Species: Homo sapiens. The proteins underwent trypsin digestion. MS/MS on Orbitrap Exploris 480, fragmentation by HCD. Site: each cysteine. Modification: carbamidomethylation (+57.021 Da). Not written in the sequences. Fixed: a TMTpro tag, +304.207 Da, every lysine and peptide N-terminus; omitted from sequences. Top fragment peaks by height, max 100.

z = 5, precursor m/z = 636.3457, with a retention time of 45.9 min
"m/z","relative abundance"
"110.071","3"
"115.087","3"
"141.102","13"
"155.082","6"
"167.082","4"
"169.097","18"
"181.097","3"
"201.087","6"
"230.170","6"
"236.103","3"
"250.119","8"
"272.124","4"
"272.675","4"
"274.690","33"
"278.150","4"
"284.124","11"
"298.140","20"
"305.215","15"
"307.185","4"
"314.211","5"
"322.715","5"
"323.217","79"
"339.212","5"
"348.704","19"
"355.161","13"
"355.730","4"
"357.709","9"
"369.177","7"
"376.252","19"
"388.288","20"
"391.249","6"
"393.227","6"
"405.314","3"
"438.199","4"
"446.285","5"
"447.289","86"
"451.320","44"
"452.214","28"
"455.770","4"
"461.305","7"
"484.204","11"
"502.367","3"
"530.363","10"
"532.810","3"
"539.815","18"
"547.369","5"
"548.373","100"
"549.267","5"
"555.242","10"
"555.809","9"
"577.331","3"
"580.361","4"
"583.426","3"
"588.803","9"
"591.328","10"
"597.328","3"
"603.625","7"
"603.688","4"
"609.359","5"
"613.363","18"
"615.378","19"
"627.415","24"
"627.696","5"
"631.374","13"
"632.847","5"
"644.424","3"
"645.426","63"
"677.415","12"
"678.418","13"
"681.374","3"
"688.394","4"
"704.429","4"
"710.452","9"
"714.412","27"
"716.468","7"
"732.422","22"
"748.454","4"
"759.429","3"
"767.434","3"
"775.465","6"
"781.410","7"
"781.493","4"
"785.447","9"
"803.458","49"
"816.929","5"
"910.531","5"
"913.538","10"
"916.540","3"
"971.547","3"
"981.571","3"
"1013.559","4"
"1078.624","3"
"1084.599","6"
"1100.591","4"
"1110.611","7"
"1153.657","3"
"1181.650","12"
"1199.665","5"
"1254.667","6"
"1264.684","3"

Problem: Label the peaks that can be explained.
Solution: int. AP-28 141.102, int. PG 155.082, int. AP 169.097, int. AE 201.087, int. AEA 272.124, y2^2+ 274.690, int. PGE 284.124, int. PAE 298.140, tag ion 305.215, y3^2+ 323.217, int. PGEA 355.161, int. APAE 369.177, b1 376.252, b2 447.289, y1 451.320, int. PGEAE 484.204, y2-18 530.363, y2 548.373, int. PGEAEA 555.242, y9-18^2+ 591.328, y12^3+ 609.359, b4-18 613.363, y3-18 627.415, b4 631.374, y3 645.426, a5 704.429, b5-18 714.412, y4 716.468, b5 732.422, a6 775.465, int. PPKPG 781.493, b6-18 785.447, b6 803.458, int. PPKPGE 910.531, y12^2+ 913.538, y6 916.540, b8 971.547, y8-18 1084.599, b9 1100.591, y9-18 1181.650, y9 1199.665, b11-98 1254.667

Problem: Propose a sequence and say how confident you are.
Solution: AAPSTAPAEAT(+79.97)PPKPGEAEAPPK
Conf.: 0.99

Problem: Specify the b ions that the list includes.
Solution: b1, b2, b4, b5, b6, b8 and b9.

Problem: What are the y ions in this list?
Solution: y1, y2, y3, y4, y6, y9 and y12.